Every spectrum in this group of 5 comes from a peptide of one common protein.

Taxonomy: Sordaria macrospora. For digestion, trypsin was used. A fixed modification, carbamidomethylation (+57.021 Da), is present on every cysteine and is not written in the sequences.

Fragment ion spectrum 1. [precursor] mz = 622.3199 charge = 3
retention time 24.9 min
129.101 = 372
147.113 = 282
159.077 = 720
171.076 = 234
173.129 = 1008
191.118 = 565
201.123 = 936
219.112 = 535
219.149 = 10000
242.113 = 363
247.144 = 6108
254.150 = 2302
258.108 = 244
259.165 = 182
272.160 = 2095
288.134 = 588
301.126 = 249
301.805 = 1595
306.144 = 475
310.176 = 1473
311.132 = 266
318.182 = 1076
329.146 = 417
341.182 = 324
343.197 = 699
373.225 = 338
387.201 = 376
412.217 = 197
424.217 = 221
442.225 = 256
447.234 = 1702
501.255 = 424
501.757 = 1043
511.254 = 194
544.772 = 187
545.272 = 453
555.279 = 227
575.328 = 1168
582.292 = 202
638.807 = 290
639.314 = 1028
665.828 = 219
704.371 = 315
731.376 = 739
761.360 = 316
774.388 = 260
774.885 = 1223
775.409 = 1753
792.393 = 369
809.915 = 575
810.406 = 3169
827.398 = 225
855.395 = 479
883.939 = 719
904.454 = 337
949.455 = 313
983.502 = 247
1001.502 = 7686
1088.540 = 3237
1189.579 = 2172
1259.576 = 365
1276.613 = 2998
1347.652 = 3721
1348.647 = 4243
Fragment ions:
- y1 +K, 147.113
- y2 +Y, 310.176
- y3 +H, 447.234
- y4 +K, 575.328
- y5 +E, 704.371
- y6 +A, 775.409
- y7 +E, 904.454
- y8 +P, 1001.502
- y8++, 501.255
- y9 +S, 1088.540
- y9++, 544.772
- y10 +T, 1189.579
- y11 +S, 1276.613
- y11++, 638.807
- y12 +A, 1347.652
- y14++ +SL, 774.388
- y15++ +A, 809.915
- b2 +VF, 247.144
- b3 +A, 318.182
- y1-H2O, 129.101
- y8-H2O, 983.502
- y11-NH3, 1259.576
- b4-H2O, 387.201
- a2, 219.149
- internal AS, 159.077
- internal SL-CO, 173.129
- internal FA-CO, 191.118
- internal SL, 201.123
- internal FA, 219.112
- internal ASL-H2O, 254.150
- internal ASL, 272.160
- internal FAS-H2O, 288.134
- internal HY, 301.126
- internal FAS, 306.144
- internal ASLA, 343.197
- internal PEAEK, 555.279
- y12 13C, 1348.647
Top hit: VFASLASTSPEAEKHYK
Conf.: confident

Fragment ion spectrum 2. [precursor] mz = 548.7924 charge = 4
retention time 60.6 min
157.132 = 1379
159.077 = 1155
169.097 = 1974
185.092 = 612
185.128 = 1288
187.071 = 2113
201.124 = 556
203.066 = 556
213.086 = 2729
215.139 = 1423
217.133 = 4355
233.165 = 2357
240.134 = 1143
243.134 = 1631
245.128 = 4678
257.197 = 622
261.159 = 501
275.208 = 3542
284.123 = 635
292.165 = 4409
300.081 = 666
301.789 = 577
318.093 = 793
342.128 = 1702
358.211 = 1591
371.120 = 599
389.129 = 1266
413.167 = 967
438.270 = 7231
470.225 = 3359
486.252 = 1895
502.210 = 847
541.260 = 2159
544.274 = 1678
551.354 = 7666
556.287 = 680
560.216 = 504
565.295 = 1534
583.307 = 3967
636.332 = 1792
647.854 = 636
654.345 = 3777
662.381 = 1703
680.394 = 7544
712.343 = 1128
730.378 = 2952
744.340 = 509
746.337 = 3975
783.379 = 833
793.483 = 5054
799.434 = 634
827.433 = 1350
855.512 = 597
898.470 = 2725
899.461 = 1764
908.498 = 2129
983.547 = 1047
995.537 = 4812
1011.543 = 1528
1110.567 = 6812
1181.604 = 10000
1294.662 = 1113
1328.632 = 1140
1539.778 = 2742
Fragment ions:
- y2 +KK, 275.208
- y3 +Y, 438.270
- y4 +I, 551.354
- y5 +E, 680.394
- y6 +L, 793.483
- y7 +D, 908.498
- y8 +S, 995.537
- y9 +D, 1110.567
- y10 +A, 1181.604
- y11++ +I, 647.854
- b2 +AP, 169.097
- b3 +D, 284.123
- b4 +E, 413.167
- b5 +K, 541.260
- b6 +I, 654.345
- b8 +PF, 898.470
- b9 +I, 1011.543
- y2-H2O, 257.197
- y5-H2O, 662.381
- b6-H2O, 636.332
- internal IA-CO, 157.132
- internal AD-CO, 159.077
- internal PD-CO, 185.092
- internal IA, 185.128
- internal AD, 187.071
- internal DS, 203.066
- internal PD, 213.086
- internal LE-CO, 215.139
- internal PF-CO, 217.133
- internal FI-CO, 233.165
- internal LE, 243.134
- internal PF, 245.128
- internal FI, 261.159
- internal YK, 292.165
- internal DSD-H2O, 300.081
- internal DSD, 318.093
- internal PDE, 342.128
- internal IPF, 358.211
- internal ADSD, 389.129
- internal PDEK, 470.225
- internal DEKI, 486.252
- internal PFIAD, 544.274
- internal PDEKI, 583.307
Top hit: APDEKIPFIADSDLEIYKK
Conf.: confident

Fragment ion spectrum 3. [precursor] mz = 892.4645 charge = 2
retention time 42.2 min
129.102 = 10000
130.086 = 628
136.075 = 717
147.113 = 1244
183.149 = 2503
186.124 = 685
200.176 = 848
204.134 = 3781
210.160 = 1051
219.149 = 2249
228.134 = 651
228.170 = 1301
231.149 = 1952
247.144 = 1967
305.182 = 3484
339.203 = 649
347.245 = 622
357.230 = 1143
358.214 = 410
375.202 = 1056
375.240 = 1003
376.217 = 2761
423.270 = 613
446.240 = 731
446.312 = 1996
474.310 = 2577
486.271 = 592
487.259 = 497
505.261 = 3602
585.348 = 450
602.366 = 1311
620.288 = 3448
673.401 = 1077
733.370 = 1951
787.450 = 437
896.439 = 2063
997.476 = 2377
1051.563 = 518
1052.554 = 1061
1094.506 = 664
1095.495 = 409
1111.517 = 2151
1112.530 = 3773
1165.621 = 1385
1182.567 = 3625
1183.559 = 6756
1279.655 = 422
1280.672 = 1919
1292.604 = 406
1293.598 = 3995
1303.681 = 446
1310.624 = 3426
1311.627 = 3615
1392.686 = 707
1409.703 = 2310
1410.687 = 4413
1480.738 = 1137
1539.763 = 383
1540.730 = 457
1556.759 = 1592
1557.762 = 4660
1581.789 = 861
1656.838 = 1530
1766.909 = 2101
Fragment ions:
- y1 +K, 147.113
- y2 +G, 204.134
- y3 +T, 305.182
- y4 +A, 376.217
- y5 +E, 505.261
- y6 +D, 620.288
- y7 +L, 733.370
- y8 +Y, 896.439
- y9 +T, 997.476
- y10 +N, 1111.517
- y11 +A, 1182.567
- y12 +Q, 1310.624
- y13 +V, 1409.703
- y14 +F, 1556.759
- b2 +KV, 228.170
- b3 +F, 375.240
- b4 +V, 474.310
- b5 +Q, 602.366
- b6 +A, 673.401
- b7 +N, 787.450
- b9 +TY, 1051.563
- b11 +LD, 1279.655
- y1-H2O, 129.102
- y1-NH3, 130.086
- y2-H2O, 186.124
- y5-H2O, 487.259
- y10-NH3, 1094.506
- y12-H2O, 1292.604
- y12-NH3, 1293.598
- y13-NH3, 1392.686
- y14-NH3, 1539.763
- b2-H2O, 210.160
- b3-H2O, 357.230
- b3-NH3, 358.214
- b5-NH3, 585.348
- a2, 200.176
- a3, 347.245
- a4, 446.312
- internal VF-CO, 219.149
- internal VQ, 228.134
- internal VF, 247.144
- internal FVQ, 375.202
- internal FVQA, 446.240
- imm(Y), 136.075
- y12 13C, 1311.627
Top hit: KVFVQANTYLDEATGK
Conf.: confident

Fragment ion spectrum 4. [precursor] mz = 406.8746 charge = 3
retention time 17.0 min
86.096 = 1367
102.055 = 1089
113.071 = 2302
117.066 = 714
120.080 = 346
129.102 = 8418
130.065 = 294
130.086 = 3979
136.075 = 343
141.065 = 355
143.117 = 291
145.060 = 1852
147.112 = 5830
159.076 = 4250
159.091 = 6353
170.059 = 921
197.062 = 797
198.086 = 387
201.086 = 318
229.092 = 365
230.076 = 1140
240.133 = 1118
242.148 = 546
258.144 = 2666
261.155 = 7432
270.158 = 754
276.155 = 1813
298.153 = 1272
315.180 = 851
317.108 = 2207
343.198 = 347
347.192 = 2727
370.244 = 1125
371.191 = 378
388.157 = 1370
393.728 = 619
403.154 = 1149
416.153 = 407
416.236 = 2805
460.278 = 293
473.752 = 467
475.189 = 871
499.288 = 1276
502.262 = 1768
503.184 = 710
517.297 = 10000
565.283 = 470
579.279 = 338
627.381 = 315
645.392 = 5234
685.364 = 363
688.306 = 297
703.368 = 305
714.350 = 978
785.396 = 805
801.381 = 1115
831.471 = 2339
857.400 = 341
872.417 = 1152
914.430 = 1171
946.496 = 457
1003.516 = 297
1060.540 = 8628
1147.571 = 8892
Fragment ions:
- y1 +K, 147.112
- y2 +E, 276.155
- y3 +A, 347.192
- y4 +L, 460.278
- y5 +G, 517.297
- y6 +K, 645.392
- y7 +W, 831.471
- y7++, 416.236
- y8 +D, 946.496
- y8++, 473.752
- y9 +G, 1003.516
- y9++, 502.262
- y10 +G, 1060.540
- y11 +S, 1147.571
- b2 +AS, 159.076
- b9, 872.417
- y1-H2O, 129.102
- y1-NH3, 130.086
- y2-H2O, 258.144
- y5-H2O, 499.288
- y6-H2O, 627.381
- y11-H2O++, 565.283
- b2-H2O, 141.065
- b3-H2O, 198.086
- internal SG-CO, 117.066
- internal SG, 145.060
- internal AE, 201.086
- internal GGD, 230.076
- internal GLA, 242.148
- internal WK, 315.180
- internal SGGD, 317.108
- internal KGLA, 370.244
- internal GLAE, 371.191
- internal GGDW, 416.153
- imm(L/I), 86.096
- imm(E), 102.055
- imm(W), 159.091
Top hit: ASGGDWKGLAEK
Conf.: confident

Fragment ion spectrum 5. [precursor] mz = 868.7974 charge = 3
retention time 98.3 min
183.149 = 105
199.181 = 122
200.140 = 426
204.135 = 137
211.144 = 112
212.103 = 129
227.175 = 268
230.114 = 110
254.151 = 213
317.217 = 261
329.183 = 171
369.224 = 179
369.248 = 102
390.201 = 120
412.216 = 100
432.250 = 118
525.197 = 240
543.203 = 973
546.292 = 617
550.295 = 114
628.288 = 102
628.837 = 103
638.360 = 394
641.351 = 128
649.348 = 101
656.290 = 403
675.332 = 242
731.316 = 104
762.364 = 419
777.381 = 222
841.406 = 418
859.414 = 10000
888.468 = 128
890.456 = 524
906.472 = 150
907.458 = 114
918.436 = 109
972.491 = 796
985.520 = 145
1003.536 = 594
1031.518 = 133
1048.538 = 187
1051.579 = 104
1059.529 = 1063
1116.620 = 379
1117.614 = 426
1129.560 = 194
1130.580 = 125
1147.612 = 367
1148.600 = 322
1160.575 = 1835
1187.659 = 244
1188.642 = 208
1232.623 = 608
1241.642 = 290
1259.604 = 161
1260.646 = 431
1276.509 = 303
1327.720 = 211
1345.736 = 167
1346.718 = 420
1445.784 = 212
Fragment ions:
- y2 +GK, 204.135
- y3 +I, 317.217
- y4 +D, 432.250
- y6 +GG, 546.292
- y7 +E, 675.332
- y8 +S, 762.364
- y9 +P, 859.414
- y10 +I, 972.491
- y11 +S, 1059.529
- y12 +T, 1160.575
- b7, 777.381
- b8 +L, 890.456
- b9 +L, 1003.536
- b10 +I, 1116.620
- b11 +A, 1187.659
- b13 +SA, 1345.736
- y9-H2O, 841.406
- y13-H2O, 1241.642
- b9-H2O, 985.520
- b10-NH3++, 550.295
- b12-H2O++, 628.837
- b13-H2O, 1327.720
- internal IP-CO, 183.149
- internal LL-CO, 199.181
- internal IP, 211.144
- internal ASA-H2O, 212.103
- internal LL, 227.175
- internal ASA, 230.114
- internal ASAV, 329.183
- internal FEL, 390.201
- internal PSEGGD, 543.203
Top hit: TKDGVFELLIASAVTSIPSEGGDIGK
Conf.: confident

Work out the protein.
Dipeptidyl peptidase 3 (SMACR_04358, A0A8S9A2N1).

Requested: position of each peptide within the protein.
ASGGDWKGLAEK (136-147), VFASLASTSPEAEKHYK (188-204), TKDGVFELLIASAVTSIPSEGGDIGK (266-291), APDEKIPFIADSDLEIYKK (480-498), KVFVQANTYLDEATGK (734-749).

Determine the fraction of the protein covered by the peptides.
90 of 770 residues; coverage 12%.